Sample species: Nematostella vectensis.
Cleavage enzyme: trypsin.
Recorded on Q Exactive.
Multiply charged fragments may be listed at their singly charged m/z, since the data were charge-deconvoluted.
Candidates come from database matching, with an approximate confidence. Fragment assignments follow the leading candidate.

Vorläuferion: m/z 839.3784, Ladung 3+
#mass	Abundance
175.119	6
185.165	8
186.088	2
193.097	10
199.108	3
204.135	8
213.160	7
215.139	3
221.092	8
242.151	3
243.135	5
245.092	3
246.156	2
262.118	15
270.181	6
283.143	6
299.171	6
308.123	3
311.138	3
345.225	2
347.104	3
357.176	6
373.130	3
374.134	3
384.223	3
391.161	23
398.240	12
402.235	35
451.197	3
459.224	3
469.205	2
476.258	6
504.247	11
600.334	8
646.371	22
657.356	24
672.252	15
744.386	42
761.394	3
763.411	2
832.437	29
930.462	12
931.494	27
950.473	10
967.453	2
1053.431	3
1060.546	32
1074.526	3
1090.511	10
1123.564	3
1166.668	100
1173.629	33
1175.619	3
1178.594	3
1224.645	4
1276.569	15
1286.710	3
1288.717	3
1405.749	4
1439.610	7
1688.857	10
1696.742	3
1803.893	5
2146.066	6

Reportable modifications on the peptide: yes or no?
Yes, specifically carbamidomethylation on C13.

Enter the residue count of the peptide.
22 residues long.

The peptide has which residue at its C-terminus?
K (lysine).

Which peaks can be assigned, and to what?
a2 193.097 | y2 204.135 | b2 221.092 | b3 308.123 | int. GEC(cam) 347.104 | int. TPTG 357.176 | y4-H2O 384.223 | y4 402.235 | int. SYFA 469.205 | y6 600.334 | y7 657.356 | y8 744.386 | y9 930.462 | y10 1090.511 | y12 1276.569 | y13 1439.610 | y15-H2O 1696.742

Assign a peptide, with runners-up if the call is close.
GYSYFALQFYGEC(cam)WSGPTPTGK
ID confidence: very strong, 99%
Other contenders: none close

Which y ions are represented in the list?
y2, y4, y6, y7, y8, y9, y10, y12 and y13.

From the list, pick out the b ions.
b2 and b3.